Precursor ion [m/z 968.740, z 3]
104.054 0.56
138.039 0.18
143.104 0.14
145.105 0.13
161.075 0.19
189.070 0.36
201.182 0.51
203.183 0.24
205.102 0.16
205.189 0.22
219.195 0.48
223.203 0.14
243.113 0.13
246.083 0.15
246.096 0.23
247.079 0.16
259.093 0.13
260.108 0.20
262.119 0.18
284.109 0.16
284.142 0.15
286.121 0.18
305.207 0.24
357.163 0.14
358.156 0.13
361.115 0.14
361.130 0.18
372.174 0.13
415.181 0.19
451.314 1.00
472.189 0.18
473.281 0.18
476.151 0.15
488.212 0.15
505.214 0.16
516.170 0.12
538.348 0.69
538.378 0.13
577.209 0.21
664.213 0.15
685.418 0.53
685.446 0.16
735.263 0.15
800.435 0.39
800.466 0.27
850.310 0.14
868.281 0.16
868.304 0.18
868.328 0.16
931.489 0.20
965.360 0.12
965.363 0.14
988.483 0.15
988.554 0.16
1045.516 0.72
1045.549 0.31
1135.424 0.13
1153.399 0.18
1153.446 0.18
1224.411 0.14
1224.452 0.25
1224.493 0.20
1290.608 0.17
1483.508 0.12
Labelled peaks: 104.054 [immonium M] | 260.108 [internal-MGA] | 262.119 [b(3)] | 286.121 [internal-PMG] | 361.115 [internal-GMGD] | 451.314 [y(1)] | 538.348 [y(2)] | 685.418 [y(3)] | 735.263 [b(8)-H2O] | 800.435 [y(4)] | 868.304 [b(9)] | 931.489 [y(5)] | 965.360 [b(10)] | 1045.516 [y(7)] | 1153.399 [b(12)] | 1224.452 [b(13)] | 1290.608 [y(10)]
Candidate: FGGMGMGDDPMGAMGAMGGMGGMDFSK[iTRAQ8plex]
Probability: 90%
Chemical formula: C112[13C]7H186N31[15N]O38S7; Calculated monoisotopic mass: 2903.1856 Da; Backbone bonds with an ion: 12 of 26; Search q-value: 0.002; Order not fixed by the main ion series: F1-G3, M4-D9, M11-G12, M14-M17, G18-M20

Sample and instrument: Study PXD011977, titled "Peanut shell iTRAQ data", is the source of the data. The sample was sourced from Arachis hypogaea. Enzyme: trypsin. Instrument | TripleTOF 5600.